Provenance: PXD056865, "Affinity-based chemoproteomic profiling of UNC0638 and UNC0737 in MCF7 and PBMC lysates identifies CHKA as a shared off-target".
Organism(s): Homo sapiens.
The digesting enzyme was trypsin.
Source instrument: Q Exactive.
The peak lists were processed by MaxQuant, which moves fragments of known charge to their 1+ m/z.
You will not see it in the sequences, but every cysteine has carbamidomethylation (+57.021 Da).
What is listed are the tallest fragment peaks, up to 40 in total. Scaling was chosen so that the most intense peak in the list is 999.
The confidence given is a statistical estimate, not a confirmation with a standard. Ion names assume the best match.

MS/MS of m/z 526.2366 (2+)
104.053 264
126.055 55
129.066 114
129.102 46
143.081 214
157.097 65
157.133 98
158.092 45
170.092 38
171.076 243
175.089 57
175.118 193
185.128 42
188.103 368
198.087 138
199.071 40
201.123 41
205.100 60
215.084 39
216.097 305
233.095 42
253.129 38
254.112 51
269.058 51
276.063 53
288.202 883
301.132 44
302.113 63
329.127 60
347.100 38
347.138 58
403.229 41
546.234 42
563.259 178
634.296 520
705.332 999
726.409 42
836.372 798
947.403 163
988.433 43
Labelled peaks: Imm-M at 104.05 | AA internal at 143.08 | y1-NH3 at 158.09 | y1 at 175.12 | a2 at 188.10 | b2-H2O at 198.09 | b2-NH3 at 199.07 | TM-CO internal at 205.10 | TM-H2O internal at 215.08 | b2 at 216.10 | TM internal at 233.10 | CD internal at 276.06 | y2 at 288.20 | b3-H2O at 329.13 | ACD internal at 347.10 | b3 at 347.14 | y3 at 403.23 | y4-NH3 at 546.23 | y4 at 563.26 | y5 at 634.30 | y6 at 705.33 | y7 at 836.37
ID: NTMAACDLR (0.99)
Modifications: only the fixed ones; Chemical formula: C40H70N14O15S2; Calculated monoisotopic mass: 1050.4586 Da; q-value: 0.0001; Precursor neutral mass: 1050.459 Da; Residues whose order the peaks leave open: N1-T2